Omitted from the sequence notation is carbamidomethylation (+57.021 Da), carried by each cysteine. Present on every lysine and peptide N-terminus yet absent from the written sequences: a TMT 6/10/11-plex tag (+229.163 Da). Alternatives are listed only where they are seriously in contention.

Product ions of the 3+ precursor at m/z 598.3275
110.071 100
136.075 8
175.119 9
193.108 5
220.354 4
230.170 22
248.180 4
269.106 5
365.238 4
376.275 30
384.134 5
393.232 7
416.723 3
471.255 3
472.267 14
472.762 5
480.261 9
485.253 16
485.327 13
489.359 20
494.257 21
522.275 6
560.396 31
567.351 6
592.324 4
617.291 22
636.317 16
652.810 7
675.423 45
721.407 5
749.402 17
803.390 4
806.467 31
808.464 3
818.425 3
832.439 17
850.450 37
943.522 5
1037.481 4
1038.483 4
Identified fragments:
  110.07 imm(H)
  136.08 imm(Y)
  230.17 whole tag
  269.11 int(HM)
  365.24 a1
  376.28 y1
  384.13 int(HMD)
  393.23 b1
  472.27 y6^2+
  485.25 b6-18^2+
  489.36 y2
  494.26 b6^2+
  522.28 b2
  560.40 y3
  592.32 p-18^3+
  617.29 b8^2+
  636.32 b3
  652.81 b9^2+
  675.42 y4
  721.41 a4
  749.40 b4
  806.47 y5
  832.44 b5-18
  850.45 b5
  943.52 y6
Peptide call: YENLTHMDALK
Estimated confidence: 0.99
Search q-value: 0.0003; Taxon: Oceanidesulfovibrio marinus; Precursor neutral mass: 1791.961 Da; Order not fixed by the main ion series: none

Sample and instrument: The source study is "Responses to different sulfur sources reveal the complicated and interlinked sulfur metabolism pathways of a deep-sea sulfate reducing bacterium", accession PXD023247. This one is from Oceanidesulfovibrio marinus. The proteins were cleaved with trypsin. The spectra come from Q Exactive Plus, and fragmentation was by HCD.